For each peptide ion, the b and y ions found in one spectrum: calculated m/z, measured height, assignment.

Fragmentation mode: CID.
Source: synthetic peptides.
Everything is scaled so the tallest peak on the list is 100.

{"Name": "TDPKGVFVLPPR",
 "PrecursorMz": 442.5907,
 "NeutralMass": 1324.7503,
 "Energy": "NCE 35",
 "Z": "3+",
 "mz": [175.119, 185.116, 217.082, 221.618, 241.658, 250.129, 272.172, 291.192, 314.135, 364.726, 369.224, 373.198, 414.261, 422.732, 479.274, 482.309, 499.251, 506.819, 555.345, 576.327, 581.377, 598.320, 612.859, 728.445, 745.388, 827.514, 844.456, 957.540],
 "intensity": [3, 9, 11, 1, 13, 1, 4, 5, 2, 5, 100, 5, 5, 46, 98, 25, 1, 1, 34, 1, 6, 4, 1, 1, 9, 1, 26, 2],
 "label": ["y1", "y3^2", "b2", "b4^2", "y4^2", "b5^2", "y2", "y5^2", "b3", "y6^2", "y3", "b7^2", "y7^2", "b8^2", "b9^2", "y4", "b5", "y9^2", "y10^2", "b11^2", "y5", "b6", "y11^2", "y6", "b7", "y7", "b8", "b9"]}

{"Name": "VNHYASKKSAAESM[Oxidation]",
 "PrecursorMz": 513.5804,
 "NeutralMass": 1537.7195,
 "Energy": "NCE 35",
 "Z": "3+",
 "mz": [166.053, 176.092, 214.119, 253.085, 351.178, 370.168, 382.128, 400.706, 453.165, 464.754, 513.250, 514.241, 524.202, 543.788, 579.307, 585.278, 594.782, 611.234, 643.828, 663.311, 672.310, 687.344, 720.333, 739.329, 800.405],
 "intensity": [14, 1, 9, 20, 10, 3, 4, 2, 4, 18, 3, 1, 7, 9, 27, 20, 33, 9, 94, 44, 5, 100, 17, 3, 5],
 "label": ["y1", "b3^2", "b2", "y2", "b3", "y7^2", "y3", "b7^2", "y4", "b8^2", "y10^2", "b4", "y5", "b10^2", "b11^2", "b5", "y11^2", "y6", "b12^2", "y12^2", "b6", "b13^2", "y13^2", "y7", "b7"]}

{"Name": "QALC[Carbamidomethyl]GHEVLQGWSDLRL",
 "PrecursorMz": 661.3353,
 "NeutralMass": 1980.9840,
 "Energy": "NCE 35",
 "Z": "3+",
 "mz": [200.103, 201.147, 288.203, 302.177, 313.187, 334.153, 395.216, 401.287, 423.727, 448.208, 473.218, 487.756, 504.750, 516.314, 530.239, 544.298, 568.779, 593.833, 597.290, 603.346, 667.298, 690.330, 733.846, 755.394, 789.425, 791.359, 796.341, 835.409, 846.447, 847.901, 895.409, 925.952, 927.470, 974.505, 1008.493, 1087.589, 1136.552, 1186.658, 1193.573, 1315.700],
 "intensity": [1, 3, 11, 2, 6, 2, 15, 56, 5, 10, 7, 22, 18, 34, 26, 28, 35, 5, 53, 91, 12, 24, 13, 14, 38, 20, 4, 17, 100, 46, 11, 39, 11, 25, 12, 8, 5, 4, 3, 1],
 "label": ["b2", "y3^2", "y2", "y5^2", "b3", "b6^2", "y6^2", "y3", "y7^2", "b8^2", "b4", "y8^2", "b9^2", "y4", "b5", "y9^2", "b10^2", "y10^2", "b11^2", "y5", "b6", "b12^2", "b13^2", "y13^2", "y6", "b14^2", "b7", "y14^2", "y7", "b15^2", "b8", "b16^2", "y16^2", "y8", "b9", "y9", "b10", "y10", "b11", "y11"]}

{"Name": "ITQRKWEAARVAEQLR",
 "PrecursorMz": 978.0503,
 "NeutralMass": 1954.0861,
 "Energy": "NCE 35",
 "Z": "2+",
 "mz": [288.203, 343.198, 416.262, 499.299, 507.280, 507.296, 545.304, 571.817, 616.341, 620.849, 627.394, 670.383, 705.902, 715.410, 728.905, 770.423, 806.955, 813.473, 834.452, 870.984, 871.511, 890.995, 921.508, 942.516, 942.548, 1013.553, 1013.585, 1084.590, 1142.628, 1240.691, 1328.707, 1339.759, 1410.796, 1456.802, 1539.839, 1667.898, 1740.962, 1780.982],
 "intensity": [1, 1, 27, 17, 2, 2, 3, 1, 11, 9, 15, 3, 7, 22, 17, 58, 16, 15, 40, 10, 10, 95, 5, 100, 100, 72, 72, 9, 6, 8, 13, 3, 11, 19, 30, 3, 1, 11],
 "label": ["y2", "b3", "y3", "b4", "b8^2", "y9^2", "y4", "y10^2", "y5", "b10^2", "b5", "b11^2", "b12^2", "y6", "y12^2", "b13^2", "y13^2", "b6", "b14^2", "y14^2", "y7", "b15^2", "y15^2", "b7", "y8", "b8", "y9", "b9", "y10", "b10", "y11", "b11", "b12", "y12", "b13", "b14", "y14", "b15"]}

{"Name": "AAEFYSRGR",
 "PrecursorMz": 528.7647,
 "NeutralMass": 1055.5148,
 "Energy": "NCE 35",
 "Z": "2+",
 "mz": [143.081, 175.119, 232.140, 238.140, 272.124, 319.672, 388.242, 393.206, 413.198, 419.193, 457.728, 475.274, 493.246, 582.256, 638.337, 669.288, 785.405, 825.389, 882.410, 914.448, 985.485],
 "intensity": [1, 4, 10, 1, 14, 6, 2, 100, 1, 7, 14, 10, 12, 2, 10, 1, 7, 8, 9, 3, 1],
 "label": ["b2", "y1", "y2", "y4^2", "b3", "y5^2", "y3", "y6^2", "b7^2", "b4", "y7^2", "y4", "y8^2", "b5", "y5", "b6", "y6", "b7", "b8", "y7", "y8"]}

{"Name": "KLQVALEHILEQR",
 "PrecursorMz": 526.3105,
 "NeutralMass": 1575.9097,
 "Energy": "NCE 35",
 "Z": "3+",
 "mz": [175.119, 235.160, 242.186, 273.156, 303.178, 327.221, 329.698, 370.245, 398.227, 432.220, 460.272, 462.749, 469.313, 516.814, 519.291, 540.350, 545.304, 554.809, 573.356, 604.343, 637.877, 653.434, 658.388, 668.373, 701.906, 724.915, 782.477, 795.447, 919.536, 924.490, 1032.620, 1037.574, 1108.611, 1145.704, 1207.679, 1274.747],
 "intensity": [3, 4, 5, 1, 27, 1, 2, 2, 22, 17, 98, 4, 3, 56, 5, 3, 73, 11, 10, 21, 36, 6, 55, 34, 7, 100, 19, 6, 9, 3, 1, 1, 2, 1, 1, 1],
 "label": ["y1", "b4^2", "b2", "y4^2", "y2", "b6^2", "y5^2", "b3", "y6^2", "y3", "b8^2", "y7^2", "b4", "b9^2", "y8^2", "b5", "y4", "y9^2", "b10^2", "y10^2", "b11^2", "b6", "y5", "y11^2", "b12^2", "y12^2", "b7", "y6", "b8", "y7", "b9", "y8", "y9", "b10", "y10", "b11"]}

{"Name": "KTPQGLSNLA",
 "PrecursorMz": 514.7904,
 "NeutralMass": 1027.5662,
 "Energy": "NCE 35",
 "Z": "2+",
 "mz": [203.139, 230.150, 313.187, 317.182, 327.203, 404.214, 413.725, 455.261, 470.267, 574.320, 625.367, 702.378, 712.399, 799.431, 826.442, 900.479, 939.526],
 "intensity": [5, 7, 1, 2, 1, 23, 5, 12, 100, 10, 40, 1, 7, 28, 15, 2, 2],
 "label": ["y2", "b2", "b6^2", "y3", "b3", "y4", "b8^2", "b4", "b9^2", "y6", "b6", "y7", "b7", "y8", "b8", "y9", "b9"]}

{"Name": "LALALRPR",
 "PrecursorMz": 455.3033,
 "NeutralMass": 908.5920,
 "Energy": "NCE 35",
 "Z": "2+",
 "mz": [175.119, 185.128, 271.182, 272.172, 298.213, 306.701, 319.721, 363.243, 368.247, 369.250, 398.761, 428.273, 482.334, 541.357, 612.394, 638.435, 725.478, 735.488, 796.515],
 "intensity": [20, 44, 7, 56, 28, 19, 1, 100, 3, 19, 60, 18, 6, 34, 48, 49, 26, 15, 7],
 "label": ["y1", "b2", "y4^2", "y2", "b3", "y5^2", "b6^2", "y6^2", "b7^2", "b4", "y7^2", "y3", "b5", "y4", "y5", "b6", "y6", "b7", "y7"]}